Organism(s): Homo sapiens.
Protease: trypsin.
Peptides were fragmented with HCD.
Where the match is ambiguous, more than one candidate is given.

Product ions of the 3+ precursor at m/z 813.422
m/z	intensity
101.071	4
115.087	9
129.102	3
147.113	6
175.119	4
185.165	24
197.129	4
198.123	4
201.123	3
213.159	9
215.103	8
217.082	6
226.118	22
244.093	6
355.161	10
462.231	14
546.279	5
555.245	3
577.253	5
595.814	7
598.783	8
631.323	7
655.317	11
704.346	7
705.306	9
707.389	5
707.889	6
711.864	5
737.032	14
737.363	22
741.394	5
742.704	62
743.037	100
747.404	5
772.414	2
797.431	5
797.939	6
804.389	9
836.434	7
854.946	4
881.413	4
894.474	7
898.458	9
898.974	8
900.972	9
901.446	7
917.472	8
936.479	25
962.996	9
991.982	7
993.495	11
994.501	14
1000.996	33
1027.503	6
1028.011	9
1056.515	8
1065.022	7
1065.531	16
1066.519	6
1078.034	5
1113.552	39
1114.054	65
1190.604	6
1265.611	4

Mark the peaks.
{"101.071": "Q immonium", "175.119": "y1", "185.165": "a2", "213.159": "b2", "355.161": "internal PQE", "462.231": "y4", "577.253": "y5", "705.306": "y6", "707.389": "y12^2+", "707.889": "y12^2+ isotope", "742.704": "y19^3+", "743.037": "y19^3+ isotope", "804.389": "y7", "836.434": "y14^2+", "900.972": "y15^2+", "917.472": "y8", "936.479": "y16^2+", "991.982": "y17-H2O^2+", "1000.996": "y17^2+", "1056.515": "y18-NH3^2+", "1065.022": "y18^2+", "1065.531": "y18^2+ isotope", "1113.552": "y19^2+", "1114.054": "y19^2+ isotope"}

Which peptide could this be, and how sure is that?
VLPQEAEEENRLLIVQDASER
Certainty: very high